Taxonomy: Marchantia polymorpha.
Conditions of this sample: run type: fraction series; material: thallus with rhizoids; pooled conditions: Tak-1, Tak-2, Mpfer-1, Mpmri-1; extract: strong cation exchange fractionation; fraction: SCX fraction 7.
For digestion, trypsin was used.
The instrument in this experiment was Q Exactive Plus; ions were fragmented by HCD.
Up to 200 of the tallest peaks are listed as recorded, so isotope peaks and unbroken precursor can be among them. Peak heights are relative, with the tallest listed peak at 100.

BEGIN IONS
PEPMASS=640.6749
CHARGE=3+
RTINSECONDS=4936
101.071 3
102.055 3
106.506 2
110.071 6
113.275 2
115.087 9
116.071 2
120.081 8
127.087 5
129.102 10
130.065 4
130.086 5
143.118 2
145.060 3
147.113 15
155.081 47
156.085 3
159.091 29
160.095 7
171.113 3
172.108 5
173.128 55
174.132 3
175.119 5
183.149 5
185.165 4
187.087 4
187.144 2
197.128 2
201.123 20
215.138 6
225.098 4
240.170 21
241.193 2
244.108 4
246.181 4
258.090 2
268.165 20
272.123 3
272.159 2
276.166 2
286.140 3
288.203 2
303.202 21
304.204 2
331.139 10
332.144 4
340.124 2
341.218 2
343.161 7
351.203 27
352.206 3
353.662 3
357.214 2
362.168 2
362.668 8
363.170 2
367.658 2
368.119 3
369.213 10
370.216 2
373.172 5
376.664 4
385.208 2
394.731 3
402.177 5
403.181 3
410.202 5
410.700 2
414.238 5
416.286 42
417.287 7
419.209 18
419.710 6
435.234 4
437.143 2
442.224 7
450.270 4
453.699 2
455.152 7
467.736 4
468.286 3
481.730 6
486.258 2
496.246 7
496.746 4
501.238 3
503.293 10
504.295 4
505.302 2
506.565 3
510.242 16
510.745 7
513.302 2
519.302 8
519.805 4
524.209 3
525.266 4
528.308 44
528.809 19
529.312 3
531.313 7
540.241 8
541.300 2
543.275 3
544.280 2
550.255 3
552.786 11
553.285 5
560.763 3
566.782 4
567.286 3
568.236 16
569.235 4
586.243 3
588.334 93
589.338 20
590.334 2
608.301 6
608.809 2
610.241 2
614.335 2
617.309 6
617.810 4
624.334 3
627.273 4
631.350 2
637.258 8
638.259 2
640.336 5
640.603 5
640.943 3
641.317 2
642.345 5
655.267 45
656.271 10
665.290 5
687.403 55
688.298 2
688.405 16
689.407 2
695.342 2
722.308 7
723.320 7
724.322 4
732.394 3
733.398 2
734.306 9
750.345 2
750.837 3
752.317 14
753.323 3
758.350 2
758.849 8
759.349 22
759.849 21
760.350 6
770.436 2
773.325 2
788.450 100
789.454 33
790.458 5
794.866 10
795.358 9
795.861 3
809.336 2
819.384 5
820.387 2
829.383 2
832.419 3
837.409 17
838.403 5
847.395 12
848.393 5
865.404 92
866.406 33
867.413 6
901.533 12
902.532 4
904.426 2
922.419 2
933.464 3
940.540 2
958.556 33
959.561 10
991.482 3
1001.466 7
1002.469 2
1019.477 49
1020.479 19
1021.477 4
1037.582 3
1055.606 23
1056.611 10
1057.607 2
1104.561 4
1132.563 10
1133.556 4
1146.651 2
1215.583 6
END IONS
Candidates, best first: {"SLDDHSPLPGITVGDIGVK": 0.99}
PTMs: none; Elemental formula: C84H138N22O29; Theoretical neutral mass: 1919.0000 Da
Assigned peaks: 147.11 = y1+ | 246.18 = y2+ | 303.20 = y3+ | 416.29 = y4+ | 531.31 = y5+ | 588.33 = y6+ | 687.40 = y7+ | 788.45 = y8+ | 394.73 = y8++ | 901.53 = y9+ | 958.56 = y10+ | 1055.61 = y11+ | 528.31 = y11++ | 201.12 = b2+ | 568.24 = b5+ | 655.27 = b6+ | 752.32 = b7+ | 376.66 = b7++ | 865.40 = b8+ | 481.73 = b9++ | 1019.48 = b10+ | 510.24 = b10++ | 1132.56 = b11+ | 566.78 = b11++ | 617.31 = b12++ | 129.10 = y1-H2O+ | 130.09 = y1-NH3+ | 513.30 = y5-H2O+ | 770.44 = y8-H2O+ | 940.54 = y10-H2O+ | 519.30 = y11-H2O++ | 637.26 = b6-H2O+ | 734.31 = b7-H2O+ | 367.66 = b7-H2O++ | 847.40 = b8-H2O+ | 1001.47 = b10-H2O+ | 501.24 = b10-H2O++ | 608.30 = b12-H2O++ | 173.13 = a2+ | 540.24 = a5+ | 627.27 = a6+ | 724.32 = a7+ | 837.41 = a8+ | 991.48 = a10+ | 1104.56 = a11+ | 127.09 = int. PG-CO | 143.12 = int. GI-CO | 155.08 = int. PG | 171.11 = int. GI | 187.14 = int. IT-CO | 197.13 = int. IT-H2O | 215.14 = int. IT | 225.10 = int. HS | 268.17 = int. LPG | 272.12 = int. VGD | 272.16 = int. GIT | 286.14 = int. GDI | 340.12 = int. DHS | 343.16 = int. GDIG | 368.12 = int. DDH | 369.21 = int. PGIT | 373.17 = int. TVGD | 385.21 = int. VGDI | 435.23 = int. HSPL | 455.15 = int. DDHS | 110.07 = H immonium | 156.09 = int. PG M+1 | 174.13 = a2+ M+1 | 304.20 = y3+ M+1 | 370.22 = int. PGIT M+1 | 417.29 = y4+ M+1 | 510.75 = b10++ M+1 | 519.81 = y11-H2O++ M+1 | 528.81 = y11++ M+1 | 529.31 = y11++ M+2 | 567.29 = b11++ M+1 | 569.24 = b5+ M+1 | 589.34 = y6+ M+1 | 608.81 = b12-H2O++ M+1 | 617.81 = b12++ M+1 | 638.26 = b6-H2O+ M+1 | 656.27 = b6+ M+1 | 688.41 = y7+ M+1 | 689.41 = y7+ M+2 | 753.32 = b7+ M+1 | 789.45 = y8+ M+1 | 790.46 = y8+ M+2 | 848.39 = b8-H2O+ M+1 | 866.41 = b8+ M+1 | 867.41 = b8+ M+2 | 902.53 = y9+ M+1 | 959.56 = y10+ M+1 | 1002.47 = b10-H2O+ M+1 | 1020.48 = b10+ M+1 | 1021.48 = b10+ M+2 | 1056.61 = y11+ M+1 | 1057.61 = y11+ M+2